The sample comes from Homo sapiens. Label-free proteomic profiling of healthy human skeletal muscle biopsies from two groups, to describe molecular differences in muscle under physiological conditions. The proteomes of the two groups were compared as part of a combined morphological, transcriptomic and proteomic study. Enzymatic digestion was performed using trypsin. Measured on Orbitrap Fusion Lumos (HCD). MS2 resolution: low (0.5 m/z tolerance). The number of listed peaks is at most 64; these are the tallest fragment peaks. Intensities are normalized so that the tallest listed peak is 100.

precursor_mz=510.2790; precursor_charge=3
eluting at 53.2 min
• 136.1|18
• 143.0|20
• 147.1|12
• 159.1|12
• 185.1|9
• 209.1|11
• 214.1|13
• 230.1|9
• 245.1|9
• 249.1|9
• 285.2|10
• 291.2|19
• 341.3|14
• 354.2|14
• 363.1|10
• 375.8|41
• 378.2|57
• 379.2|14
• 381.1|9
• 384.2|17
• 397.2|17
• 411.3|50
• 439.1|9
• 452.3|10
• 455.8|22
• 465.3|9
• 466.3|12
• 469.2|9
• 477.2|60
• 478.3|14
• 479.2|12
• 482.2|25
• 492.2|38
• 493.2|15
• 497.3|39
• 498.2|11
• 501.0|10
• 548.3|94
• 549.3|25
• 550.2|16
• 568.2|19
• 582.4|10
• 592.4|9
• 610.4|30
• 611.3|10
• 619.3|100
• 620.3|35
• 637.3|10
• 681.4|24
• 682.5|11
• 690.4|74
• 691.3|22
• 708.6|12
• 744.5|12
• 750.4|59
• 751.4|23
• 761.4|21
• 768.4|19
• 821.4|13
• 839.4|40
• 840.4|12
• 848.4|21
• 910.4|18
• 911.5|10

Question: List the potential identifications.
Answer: IPGTGALASAAAAVSGSK (90%)

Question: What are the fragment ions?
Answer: 147.1 = y1, 291.2 = y3, 375.8 = b9-H2O²⁺, 378.2 = y4, 379.2 = y4+i, 411.3 = b10-H2O²⁺, 455.8 = b11²⁺, 469.2 = a6, 477.2 = y5, 478.3 = y5+i, 497.3 = b6, 498.2 = b6+i, 548.3 = y6, 549.3 = y6+i, 582.4 = a7, 610.4 = b7, 611.3 = b7+i, 619.3 = y7, 620.3 = y7+i, 681.4 = b8, 682.5 = b8+i, 690.4 = y8, 691.3 = y8+i, 708.6 = y17²⁺, 750.4 = b9-H2O, 751.4 = b9-H2O+i, 761.4 = y9, 768.4 = b9, 839.4 = b10, 840.4 = b10+i, 848.4 = y10, 910.4 = b11, 911.5 = b11+i

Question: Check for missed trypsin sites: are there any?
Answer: None were missed.